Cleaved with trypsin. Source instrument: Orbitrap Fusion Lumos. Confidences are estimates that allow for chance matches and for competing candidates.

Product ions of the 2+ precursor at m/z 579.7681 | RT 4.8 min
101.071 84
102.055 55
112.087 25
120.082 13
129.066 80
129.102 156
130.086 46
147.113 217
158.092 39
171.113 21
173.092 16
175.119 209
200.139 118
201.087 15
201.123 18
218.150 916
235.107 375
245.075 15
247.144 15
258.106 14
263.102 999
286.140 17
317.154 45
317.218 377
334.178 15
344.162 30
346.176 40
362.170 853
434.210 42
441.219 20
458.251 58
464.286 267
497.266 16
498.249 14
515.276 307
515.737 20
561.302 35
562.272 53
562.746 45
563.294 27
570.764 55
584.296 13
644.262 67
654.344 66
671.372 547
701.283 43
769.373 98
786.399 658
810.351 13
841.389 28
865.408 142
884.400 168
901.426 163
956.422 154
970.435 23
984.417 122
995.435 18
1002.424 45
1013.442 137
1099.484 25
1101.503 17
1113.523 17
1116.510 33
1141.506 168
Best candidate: GAEDDRGPWR (prob. 99%)
Modified residues: none
Chemical formula: C48H71N17O17
Monoisotopic mass: 1157.5214 Da
Mass error: +0.2 ppm
Matched intensity: 37%
Backbone bonds with an ion: 8 of 9
Measured neutral mass: 1157.522 Da
Fragment annotation: a2 = 101.07, E immonium = 102.06, R-NH3 immonium = 112.09, b2 = 129.07, y1-NH3 = 158.09, y1 = 175.12, b3 = 258.11, y3 = 458.25, y4-NH3 = 498.25, y4 = 515.28, y8++ = 515.74, prec-H2O++ = 570.76, b6 = 644.26, y5-NH3 = 654.34, y5 = 671.37, b7 = 701.28, y6-NH3 = 769.37, y6 = 786.40, y7-NH3 = 884.40, y7 = 901.43, a9 = 956.42, b9 = 984.42, y8-NH3 = 1013.44, y9 = 1101.50